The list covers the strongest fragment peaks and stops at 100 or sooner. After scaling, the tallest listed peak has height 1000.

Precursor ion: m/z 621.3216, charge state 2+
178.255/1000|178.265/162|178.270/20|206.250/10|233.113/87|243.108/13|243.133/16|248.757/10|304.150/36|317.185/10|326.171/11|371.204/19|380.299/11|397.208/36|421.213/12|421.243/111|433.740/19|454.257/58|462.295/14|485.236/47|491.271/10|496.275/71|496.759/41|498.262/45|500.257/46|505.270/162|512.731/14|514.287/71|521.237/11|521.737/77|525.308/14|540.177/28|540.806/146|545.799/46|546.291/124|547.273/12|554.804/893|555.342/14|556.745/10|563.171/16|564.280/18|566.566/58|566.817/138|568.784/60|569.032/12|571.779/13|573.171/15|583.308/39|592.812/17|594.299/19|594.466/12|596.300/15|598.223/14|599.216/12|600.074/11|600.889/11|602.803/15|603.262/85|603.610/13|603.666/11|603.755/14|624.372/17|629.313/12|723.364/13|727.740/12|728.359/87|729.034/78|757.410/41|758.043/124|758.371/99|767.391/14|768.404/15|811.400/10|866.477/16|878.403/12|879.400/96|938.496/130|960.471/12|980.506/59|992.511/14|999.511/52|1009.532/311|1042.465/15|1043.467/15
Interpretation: LENQKDPLAVD (prob. 99%)
Formula: C53H88N14O20 | Calculated monoisotopic mass: 1240.6299 Da | Precursor mass error: -1.0 ppm | Intensity explained: 44% | Backbone bonds with an ion: 7 of 10 | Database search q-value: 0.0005 | Measured neutral mass: 1240.629 Da | Order not fixed by the main ion series: L1-E2, N3-Q4, P7-L8
Fragment assignments:
233.113  y2
243.108  internal NQ
243.133  b2
304.150  y3
326.171  internal DPL
371.204  internal NQK
397.208  internal DPLA
485.236  b4
496.275  y5-H2O
496.759  b9-NH3^2
500.257  y9^2
505.270  b9^2
514.287  y5
545.799  b10-H2O^2
546.291  b10-NH3^2
554.804  b10^2
596.300  b5-NH3
629.313  y6
728.359  b6
757.410  y7
938.496  b8
992.511  b9-NH3
999.511  y9
1009.532  b9

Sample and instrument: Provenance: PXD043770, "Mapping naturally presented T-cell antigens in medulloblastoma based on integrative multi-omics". Organism: Homo sapiens. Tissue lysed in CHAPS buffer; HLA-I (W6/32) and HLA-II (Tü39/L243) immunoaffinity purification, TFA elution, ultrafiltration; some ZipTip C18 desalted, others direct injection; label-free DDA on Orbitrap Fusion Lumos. Sample details: material: brain tumor tissue; clinical group: medulloblastoma; extract: HLA class I immunoprecipitation (W6/32). The peptides went into the measurement without being digested by a protease. Measured on Orbitrap Fusion Lumos (CID).